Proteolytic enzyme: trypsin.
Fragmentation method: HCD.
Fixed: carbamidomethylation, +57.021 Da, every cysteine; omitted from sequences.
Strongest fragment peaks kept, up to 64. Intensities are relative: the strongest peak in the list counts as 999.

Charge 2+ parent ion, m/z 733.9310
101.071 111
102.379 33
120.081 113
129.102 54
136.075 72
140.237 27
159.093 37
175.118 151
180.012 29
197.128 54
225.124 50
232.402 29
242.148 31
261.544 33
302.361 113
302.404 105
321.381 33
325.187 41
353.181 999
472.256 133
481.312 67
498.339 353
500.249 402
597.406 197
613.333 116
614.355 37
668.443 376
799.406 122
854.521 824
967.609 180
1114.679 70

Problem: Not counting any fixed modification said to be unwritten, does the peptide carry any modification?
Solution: Yes, report cyclisation to pyroglutamate on the N-terminus.

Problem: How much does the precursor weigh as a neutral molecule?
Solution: The m/z less the proton mass (1.00728), all multiplied by 2, is 1465.847 Da.

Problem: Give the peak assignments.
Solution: 175.12 is y1, 498.34 is y4, 597.41 is y5, 668.44 is y6, 854.52 is y7, 967.61 is y8, 1114.68 is y9, 225.12 is b2, 353.18 is b3, 500.25 is b4, 613.33 is b5, 799.41 is b6, 481.31 is y4-NH3, 197.13 is a2, 325.19 is a3, 472.26 is a4, 242.15 is internal LQ, 101.07 is imm. Q, 120.08 is imm. F, 159.09 is imm. W

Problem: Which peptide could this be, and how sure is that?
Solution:
- [-17.0265]-QLQFLWAVPLIR, 0.99

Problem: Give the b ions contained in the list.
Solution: b2, b3, b4, b5 and b6.

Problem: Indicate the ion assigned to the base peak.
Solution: The ion b3 gives the peak at m/z 353.181; it corresponds to the first 3 residues (QLQ), charge 1+.

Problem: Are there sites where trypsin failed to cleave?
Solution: Zero.

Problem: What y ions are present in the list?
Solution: y1, y4, y5, y6, y7, y8 and y9.